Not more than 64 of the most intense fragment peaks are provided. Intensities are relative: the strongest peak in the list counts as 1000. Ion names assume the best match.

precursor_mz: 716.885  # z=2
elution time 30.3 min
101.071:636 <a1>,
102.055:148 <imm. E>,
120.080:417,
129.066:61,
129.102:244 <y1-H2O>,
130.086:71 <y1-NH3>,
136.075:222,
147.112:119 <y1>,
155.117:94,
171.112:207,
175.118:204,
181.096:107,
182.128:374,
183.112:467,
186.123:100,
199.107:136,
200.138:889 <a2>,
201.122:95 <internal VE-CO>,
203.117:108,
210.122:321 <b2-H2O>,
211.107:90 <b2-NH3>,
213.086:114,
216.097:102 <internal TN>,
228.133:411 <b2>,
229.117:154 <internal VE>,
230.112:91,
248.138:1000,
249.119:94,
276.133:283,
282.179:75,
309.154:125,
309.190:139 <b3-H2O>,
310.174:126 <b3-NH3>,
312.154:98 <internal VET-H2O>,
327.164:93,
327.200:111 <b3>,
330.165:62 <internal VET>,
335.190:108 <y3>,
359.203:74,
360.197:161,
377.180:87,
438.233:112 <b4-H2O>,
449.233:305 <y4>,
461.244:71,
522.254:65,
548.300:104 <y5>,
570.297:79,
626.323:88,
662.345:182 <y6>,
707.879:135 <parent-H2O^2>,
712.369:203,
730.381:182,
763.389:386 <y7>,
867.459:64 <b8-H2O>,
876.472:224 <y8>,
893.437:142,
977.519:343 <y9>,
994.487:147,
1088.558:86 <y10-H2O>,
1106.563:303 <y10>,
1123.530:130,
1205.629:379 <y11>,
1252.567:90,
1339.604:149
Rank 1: QVVETLTNVNSTK
ID confidence: 99%
Close rivals: none close
Modifications: none; Molecular formula: C60H105N17O23; Calculated monoisotopic mass: 1431.7569 Da; Matched intensity: 52%; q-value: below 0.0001; From protein: Uncharacterized protein (PTTT1_LOCUS30580, A0A8J9X5B4); Position in protein: 104-116; Protein's organism: Phaeodactylum tricornutum; Precursor neutral mass: 1431.755 Da; Stretches of unproven order: Q1-V2, S11-T12

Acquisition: The sample was prepared from Phaeodactylum tricornutum. The sample: material: cells. Proteins were proteolysed with trypsin. MS/MS acquired on Q Exactive Plus.